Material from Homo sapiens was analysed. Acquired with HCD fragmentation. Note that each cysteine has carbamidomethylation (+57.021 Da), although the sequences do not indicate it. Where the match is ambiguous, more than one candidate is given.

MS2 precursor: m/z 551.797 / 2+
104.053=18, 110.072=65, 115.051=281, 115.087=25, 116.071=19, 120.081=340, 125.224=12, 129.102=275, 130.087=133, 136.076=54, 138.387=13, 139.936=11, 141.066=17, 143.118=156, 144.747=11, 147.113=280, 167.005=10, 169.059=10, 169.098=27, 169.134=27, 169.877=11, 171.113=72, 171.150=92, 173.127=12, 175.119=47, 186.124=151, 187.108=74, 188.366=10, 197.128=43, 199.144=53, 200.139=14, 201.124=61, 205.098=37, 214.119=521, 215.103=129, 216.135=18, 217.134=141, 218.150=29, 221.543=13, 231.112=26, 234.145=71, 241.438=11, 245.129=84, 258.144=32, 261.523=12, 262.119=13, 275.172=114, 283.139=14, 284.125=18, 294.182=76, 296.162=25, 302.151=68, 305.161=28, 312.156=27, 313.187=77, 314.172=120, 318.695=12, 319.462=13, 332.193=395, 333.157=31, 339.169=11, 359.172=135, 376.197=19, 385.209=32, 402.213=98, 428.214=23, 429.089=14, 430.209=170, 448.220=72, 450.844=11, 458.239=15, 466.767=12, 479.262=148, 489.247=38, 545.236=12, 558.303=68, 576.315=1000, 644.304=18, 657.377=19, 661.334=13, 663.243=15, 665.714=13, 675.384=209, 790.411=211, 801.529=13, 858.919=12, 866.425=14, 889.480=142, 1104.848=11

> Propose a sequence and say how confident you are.
[Carbamyl]-AVVDVPFGGAK [almost certain]

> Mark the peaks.
115.051 -> b1, 120.081 -> F immonium, 129.102 -> y1-H2O, 130.087 -> y1-NH3, 147.113 -> y1, 169.134 -> VP-CO internal, 171.150 -> VV-CO internal, 186.124 -> a2, 187.108 -> VD-CO internal, 197.128 -> VP internal, 199.144 -> VV internal, 200.139 -> y2-H2O, 201.124 -> y2-NH3, 205.098 -> FG internal, 214.119 -> b2, 215.103 -> VD internal, 217.134 -> PF-CO internal, 218.150 -> y2, 245.129 -> PF internal, 258.144 -> y3-NH3, 262.119 -> FGG internal, 275.172 -> y3, 302.151 -> PFG internal, 312.156 -> DVP internal, 313.187 -> b3, 314.172 -> VVD internal, 332.193 -> y4, 333.157 -> FGGA internal, 359.172 -> PFGG internal, 428.214 -> b4, 430.209 -> PFGGA internal, 479.262 -> y5, 576.315 -> y6, 675.384 -> y7, 790.411 -> y8, 889.480 -> y9

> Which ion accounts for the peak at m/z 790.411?
Ion y8 is the peak at m/z 790.411: the last 8 residues (DVPFGGAK), charge 1+.

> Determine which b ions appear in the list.
b1, b2, b3 and b4.

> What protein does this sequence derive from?
Glutamate dehydrogenase 2, mitochondrial (GLUD2, P49448), residues 173 to 183 (not unique: other genes encoding it, 1).